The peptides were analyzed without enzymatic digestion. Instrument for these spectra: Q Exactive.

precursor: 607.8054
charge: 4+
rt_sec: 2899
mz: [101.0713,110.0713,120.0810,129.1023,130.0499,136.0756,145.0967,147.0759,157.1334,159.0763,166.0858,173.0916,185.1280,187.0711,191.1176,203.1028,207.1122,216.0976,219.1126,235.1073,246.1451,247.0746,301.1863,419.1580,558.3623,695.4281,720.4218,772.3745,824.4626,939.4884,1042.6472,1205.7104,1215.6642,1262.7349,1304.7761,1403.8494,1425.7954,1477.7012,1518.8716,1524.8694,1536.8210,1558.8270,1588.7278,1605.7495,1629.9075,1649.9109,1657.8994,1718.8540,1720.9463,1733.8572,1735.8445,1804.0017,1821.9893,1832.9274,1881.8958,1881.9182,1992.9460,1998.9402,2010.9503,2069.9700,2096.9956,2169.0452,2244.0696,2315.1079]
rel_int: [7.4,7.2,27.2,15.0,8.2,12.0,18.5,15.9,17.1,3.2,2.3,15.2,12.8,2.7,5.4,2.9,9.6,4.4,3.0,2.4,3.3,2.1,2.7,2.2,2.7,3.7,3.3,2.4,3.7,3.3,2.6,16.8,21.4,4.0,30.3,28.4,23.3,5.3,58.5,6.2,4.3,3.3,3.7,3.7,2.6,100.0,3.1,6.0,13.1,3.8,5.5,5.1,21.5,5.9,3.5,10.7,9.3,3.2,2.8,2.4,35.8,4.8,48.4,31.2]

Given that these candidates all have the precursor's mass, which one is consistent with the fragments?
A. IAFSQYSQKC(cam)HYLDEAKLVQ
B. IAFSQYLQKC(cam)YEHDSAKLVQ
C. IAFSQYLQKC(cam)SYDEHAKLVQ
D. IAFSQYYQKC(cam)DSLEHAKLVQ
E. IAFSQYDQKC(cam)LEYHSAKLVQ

Answer: C (IAFSQYLQKC(cam)SYDEHAKLVQ). How many b and y ions does each candidate match? 11 for A, 13 for B, 16 for C, 13 for D and 11 for E.

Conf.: very strong
Peak identities:
immonium Q: 101.0713
immonium H: 110.0713
immonium F: 120.0810
y1-NH3: 130.0499
immonium Y: 136.0756
y1: 147.0759
a2: 157.1334
b2: 185.1280
y2: 246.1451
y5: 558.3623
y6: 695.4281
y19³⁺: 772.3745
y7: 824.4626
y8: 939.4884
y12: 1477.7012
y13-NH3: 1588.7278
y13: 1605.7495
y14: 1718.8540
y15: 1881.9182
y16-NH3: 1992.9460
b17: 2069.9700
y17: 2096.9956
y18: 2244.0696
y19: 2315.1079
Probable co-eluting peptide: TAMDVVYALKRQGRTL/3 at m/z 608.01, with b2 173.0916, b4 419.1580, y9 1042.6472, y10 1205.7104, y11 1304.7761, y12 1403.8494, y13 1518.8716, y14 1649.9109, y15 1720.9463